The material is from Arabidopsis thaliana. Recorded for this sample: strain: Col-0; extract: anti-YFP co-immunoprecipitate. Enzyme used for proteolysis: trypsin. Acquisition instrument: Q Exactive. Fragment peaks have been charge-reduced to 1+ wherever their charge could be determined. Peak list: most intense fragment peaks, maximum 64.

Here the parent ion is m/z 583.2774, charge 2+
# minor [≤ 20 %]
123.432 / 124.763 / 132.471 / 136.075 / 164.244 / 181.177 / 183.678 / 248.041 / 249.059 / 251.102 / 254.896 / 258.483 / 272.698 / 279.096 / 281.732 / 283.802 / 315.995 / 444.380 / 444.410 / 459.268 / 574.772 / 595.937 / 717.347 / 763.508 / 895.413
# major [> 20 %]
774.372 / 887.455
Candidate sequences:
* YDIGEEAVNR | 0.90
Modifications: none
Elemental formula: C49H76N14O19
Calculated mass: 1164.5411 Da
Precursor error: -0.7 ppm
Cleavages seen: 4 of 9
Fragment ions:
* 136.08 = imm Y
* 251.10 = a2
* 279.10 = b2
* 459.27 = y4
* 717.35 = y6
* 774.37 = y7
* 887.46 = y8